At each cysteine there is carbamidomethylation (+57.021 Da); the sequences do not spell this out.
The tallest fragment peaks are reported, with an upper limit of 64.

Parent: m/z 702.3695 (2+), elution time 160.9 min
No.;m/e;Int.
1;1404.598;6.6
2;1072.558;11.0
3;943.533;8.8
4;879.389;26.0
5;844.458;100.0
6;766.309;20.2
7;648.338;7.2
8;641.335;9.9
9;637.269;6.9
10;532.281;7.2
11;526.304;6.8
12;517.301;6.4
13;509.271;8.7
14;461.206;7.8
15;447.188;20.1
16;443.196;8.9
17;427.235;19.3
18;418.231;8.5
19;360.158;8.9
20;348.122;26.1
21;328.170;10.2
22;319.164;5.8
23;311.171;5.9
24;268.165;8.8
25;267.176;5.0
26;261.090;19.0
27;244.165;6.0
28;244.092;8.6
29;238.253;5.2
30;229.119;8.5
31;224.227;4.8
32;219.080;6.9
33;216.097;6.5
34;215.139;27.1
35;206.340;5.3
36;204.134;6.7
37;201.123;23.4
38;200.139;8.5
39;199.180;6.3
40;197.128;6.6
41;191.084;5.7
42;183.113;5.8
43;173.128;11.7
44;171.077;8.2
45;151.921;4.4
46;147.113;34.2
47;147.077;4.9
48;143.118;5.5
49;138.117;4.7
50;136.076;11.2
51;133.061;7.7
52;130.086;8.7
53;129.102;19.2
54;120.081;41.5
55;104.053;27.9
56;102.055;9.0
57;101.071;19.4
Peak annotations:
147.113	y1
204.134	y2
319.164	y3
418.231	y4
517.301	y5
648.338	y6
844.458	y8
943.533	y9
1072.558	y10
201.123	b2
461.206	b4
129.102	y1-H2O
130.086	y1-NH3
183.113	b2-H2O
443.196	b4-H2O
173.128	a2
328.170	internal-PVM
348.122	internal-SME
360.158	internal-MEV
427.235	internal-VPVM
447.188	internal-SMEV
526.304	internal-PVMVV
641.335	internal-PVMVVN[Deamidated]
102.055	Imm-E
104.053	Imm-M
Assignment: ISMEVPVMVVN[Deamidated]GK
Confidence: 0.99
Also possible: none
PTMs: deamidation on N11
Monoisotopic mass: 1402.7200 Da
Error: +3.2 ppm
Share of listed intensity explained: 56%
Backbone bonds with an ion: 10 of 12

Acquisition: Sampled organism(s): Homo sapiens. Conditions of this sample: material: colorectal tissue, microdissected cells (FFPE); clinical group: adenoma. Method used for fragmentation: HCD.